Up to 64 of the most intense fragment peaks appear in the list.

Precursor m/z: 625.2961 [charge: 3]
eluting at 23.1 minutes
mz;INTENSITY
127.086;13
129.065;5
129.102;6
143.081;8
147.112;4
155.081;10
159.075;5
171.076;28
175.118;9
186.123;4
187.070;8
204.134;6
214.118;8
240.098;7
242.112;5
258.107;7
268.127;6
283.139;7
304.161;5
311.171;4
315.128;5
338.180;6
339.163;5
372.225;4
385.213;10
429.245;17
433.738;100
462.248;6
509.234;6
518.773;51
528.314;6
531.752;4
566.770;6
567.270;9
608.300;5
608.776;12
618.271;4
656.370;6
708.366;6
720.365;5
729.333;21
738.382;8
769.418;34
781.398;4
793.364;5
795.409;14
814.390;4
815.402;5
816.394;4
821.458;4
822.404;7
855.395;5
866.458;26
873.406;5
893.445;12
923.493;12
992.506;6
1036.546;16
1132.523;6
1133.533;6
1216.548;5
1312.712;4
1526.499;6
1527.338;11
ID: DGTSGHP[Oxidation]GP[Oxidation]IGPP[Oxidation]GPRGNR
Match probability: 35%
Precursor neutral mass: 1872.866 Da
Annotation: 175.118 y1, 656.370 y6, 769.418 y7, 385.213 y7²⁺, 866.458 y8, 433.738 y8²⁺, 923.493 y9, 462.248 y9²⁺, 1036.546 y10, 793.364 b17²⁺, 720.365 y14-NH3²⁺

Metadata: Cleavage enzyme: trypsin. The experiment used LTQ Orbitrap Velos as its mass spectrometer.